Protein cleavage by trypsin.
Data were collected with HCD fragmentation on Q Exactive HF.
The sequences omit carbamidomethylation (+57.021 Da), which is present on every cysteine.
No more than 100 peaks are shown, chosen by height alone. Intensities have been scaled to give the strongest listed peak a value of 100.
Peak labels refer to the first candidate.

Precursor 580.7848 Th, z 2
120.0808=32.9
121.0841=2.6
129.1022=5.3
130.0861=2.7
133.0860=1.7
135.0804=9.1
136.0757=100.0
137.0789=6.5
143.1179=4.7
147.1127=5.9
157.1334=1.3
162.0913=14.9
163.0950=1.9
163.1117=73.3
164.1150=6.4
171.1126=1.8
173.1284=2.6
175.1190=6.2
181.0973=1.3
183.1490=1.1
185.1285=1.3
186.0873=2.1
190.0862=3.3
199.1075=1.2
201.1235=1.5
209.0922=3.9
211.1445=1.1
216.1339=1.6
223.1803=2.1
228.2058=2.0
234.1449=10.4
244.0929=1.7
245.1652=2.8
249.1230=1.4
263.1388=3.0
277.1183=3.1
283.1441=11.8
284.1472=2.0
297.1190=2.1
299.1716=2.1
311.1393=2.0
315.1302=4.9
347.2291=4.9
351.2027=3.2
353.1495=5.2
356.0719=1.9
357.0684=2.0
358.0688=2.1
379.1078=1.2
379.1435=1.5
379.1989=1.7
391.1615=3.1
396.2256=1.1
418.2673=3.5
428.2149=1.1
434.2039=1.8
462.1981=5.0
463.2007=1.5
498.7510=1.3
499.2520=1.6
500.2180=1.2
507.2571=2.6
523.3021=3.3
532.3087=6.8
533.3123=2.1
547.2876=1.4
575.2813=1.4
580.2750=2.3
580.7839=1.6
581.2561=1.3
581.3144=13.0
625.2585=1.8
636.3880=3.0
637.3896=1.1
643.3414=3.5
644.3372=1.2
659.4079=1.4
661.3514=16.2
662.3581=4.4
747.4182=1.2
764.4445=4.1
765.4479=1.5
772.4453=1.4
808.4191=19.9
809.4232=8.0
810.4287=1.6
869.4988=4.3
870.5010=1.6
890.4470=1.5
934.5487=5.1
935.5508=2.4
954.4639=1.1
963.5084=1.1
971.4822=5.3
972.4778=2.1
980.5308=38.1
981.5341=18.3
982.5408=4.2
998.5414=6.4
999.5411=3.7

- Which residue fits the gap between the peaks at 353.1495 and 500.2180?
  The residue matching the gap of 147.0685 is phenylalanine (F), residue mass 147.0684.

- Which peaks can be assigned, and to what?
  - 147.1127: y1 +K
- 234.1449: y2 +S
- 347.2291: y3 +L
- 418.2673: y4 +A
- 532.3087: y5 +N
- 661.3514: y6 +E
- 808.4191: y7 +F
- 971.4822: y8 +Y
- 190.0862: b1 +[+42.0106]-F
- 353.1495: b2 +Y
- 500.2180: b3 +F
- 129.1022: y1-H2O
- 130.0861: y1-NH3
- 216.1339: y2-H2O
- 201.1235: y4-NH3++
- 643.3414: y6-H2O
- 954.4639: y8-NH3
- 162.0913: a1
- 580.7839: parent++
- 157.1334: int AL-CO
- 185.1285: int AL
- 186.0873: int NA
- 244.0929: int EN
- 249.1230: int FE-CO
- 277.1183: int FE
- 283.1441: int YF-CO
- 297.1190: int ENA-H2O
- 299.1716: int NAL
- 311.1393: int YF
- 315.1302: int ENA
- 391.1615: int FEN
- 428.2149: int ENAL
- 462.1981: int FENA
- 120.0808: imm(F)
- 136.0757: imm(Y)
- 121.0841: imm(F) 13C
- 137.0789: imm(Y) 13C
- 163.0950: a1 13C
- 284.1472: int YF-CO 13C
- 463.2007: int FENA 13C
- 533.3123: y5 13C
- 662.3581: y6 13C
- 809.4232: y7 13C
- 810.4287: y7 13C2
- 972.4778: y8 13C

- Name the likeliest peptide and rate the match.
  [+42.0106]-FYFENALSK (prob. 0.90)

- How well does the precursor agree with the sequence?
  We calculate m/z 580.7848, so the error is +0.1 ppm.

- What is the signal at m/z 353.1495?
  Identity of m/z 353.1495: b2 - the first 2 residues (FY), charge 1+.

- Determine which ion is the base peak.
  m/z 136.0757 is labelled imm(Y), which refers to the immonium ion of tyrosine.